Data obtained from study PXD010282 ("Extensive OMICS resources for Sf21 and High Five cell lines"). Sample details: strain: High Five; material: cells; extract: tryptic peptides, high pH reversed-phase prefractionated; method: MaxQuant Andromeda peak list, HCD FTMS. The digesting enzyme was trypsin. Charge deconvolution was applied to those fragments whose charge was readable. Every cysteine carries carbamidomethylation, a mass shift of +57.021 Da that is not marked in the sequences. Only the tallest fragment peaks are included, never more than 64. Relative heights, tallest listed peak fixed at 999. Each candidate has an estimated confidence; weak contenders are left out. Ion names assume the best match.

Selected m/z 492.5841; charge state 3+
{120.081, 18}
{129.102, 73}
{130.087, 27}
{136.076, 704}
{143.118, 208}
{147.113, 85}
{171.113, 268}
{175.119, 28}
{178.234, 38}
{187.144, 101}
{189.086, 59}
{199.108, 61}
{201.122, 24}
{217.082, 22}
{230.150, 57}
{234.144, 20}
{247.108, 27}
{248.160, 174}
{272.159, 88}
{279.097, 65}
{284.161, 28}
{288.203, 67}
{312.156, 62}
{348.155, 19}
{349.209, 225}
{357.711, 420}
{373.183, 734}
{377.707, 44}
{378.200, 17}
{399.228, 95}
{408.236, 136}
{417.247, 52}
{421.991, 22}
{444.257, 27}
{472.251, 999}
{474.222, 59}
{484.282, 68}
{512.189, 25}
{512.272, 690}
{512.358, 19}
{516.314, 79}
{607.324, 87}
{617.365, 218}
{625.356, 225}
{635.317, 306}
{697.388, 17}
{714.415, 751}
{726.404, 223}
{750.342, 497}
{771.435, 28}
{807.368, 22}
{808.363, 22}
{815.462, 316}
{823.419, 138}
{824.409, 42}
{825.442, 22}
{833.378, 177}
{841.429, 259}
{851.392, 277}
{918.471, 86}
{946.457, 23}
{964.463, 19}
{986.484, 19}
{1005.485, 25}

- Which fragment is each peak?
  147.113 → y1
248.160 → y2
349.209 → y3
512.272 → y4
625.356 → y5
726.404 → y6
841.429 → y7
373.183 → b3
472.251 → b4
635.317 → b5
750.342 → b6
851.392 → b7
964.463 → b8
129.102 → y1-H2O
130.087 → y1-NH3
230.150 → y2-H2O
823.419 → y7-H2O
824.409 → y7-NH3
986.484 → y8-H2O
833.378 → b7-H2O
946.457 → b8-H2O
474.222 → b8-NH3++
444.257 → a4
607.324 → a5
189.086 → int. TD-CO
217.082 → int. TD
279.097 → int. YD
378.200 → int. TIY
136.076 → Imm-Y

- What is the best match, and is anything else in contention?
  {"RTDVYDTIYTTK": "99%"}

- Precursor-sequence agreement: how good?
  Using the theoretical m/z of 492.5841, one obtains an error of +0.1 ppm.

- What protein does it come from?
  omega-amidase (LOC113493809, A0A7E5VHE9, Trichoplusia ni), residues 298 to 309.

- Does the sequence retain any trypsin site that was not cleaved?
  1 (after R1).